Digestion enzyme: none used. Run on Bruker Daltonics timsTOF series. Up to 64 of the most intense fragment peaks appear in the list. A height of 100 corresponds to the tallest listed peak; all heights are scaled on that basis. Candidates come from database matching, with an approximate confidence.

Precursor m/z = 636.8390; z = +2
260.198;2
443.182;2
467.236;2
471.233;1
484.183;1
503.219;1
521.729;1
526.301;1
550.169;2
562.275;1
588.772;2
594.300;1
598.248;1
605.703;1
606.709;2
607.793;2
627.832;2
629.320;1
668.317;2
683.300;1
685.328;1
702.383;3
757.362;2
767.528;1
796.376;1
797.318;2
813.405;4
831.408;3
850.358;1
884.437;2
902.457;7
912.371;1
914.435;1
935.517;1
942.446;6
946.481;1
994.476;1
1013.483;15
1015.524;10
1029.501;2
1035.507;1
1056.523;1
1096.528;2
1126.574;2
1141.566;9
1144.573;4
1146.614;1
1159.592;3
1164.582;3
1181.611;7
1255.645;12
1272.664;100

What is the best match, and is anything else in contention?
KEIAENQEAKL
Estimated confidence: confident, 99%

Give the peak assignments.
260.198,y2
443.182,internal-AENQ
562.275,b10-H2O(2+)
627.832,prec-H2O(2+)
668.317,b6-NH3
685.328,b6
702.383,y6
796.376,b7-NH3
813.405,b7
831.408,y7
884.437,y8-H2O
902.457,y8
942.446,b8
1013.483,b9
1015.524,y9
1126.574,y10-H2O
1141.566,b10
1144.573,y10
1272.664,prec

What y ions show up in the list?
y2, y6, y7, y8, y9 and y10.

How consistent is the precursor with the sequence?
Calculated m/z 636.8433 implies an error of -6.8 ppm.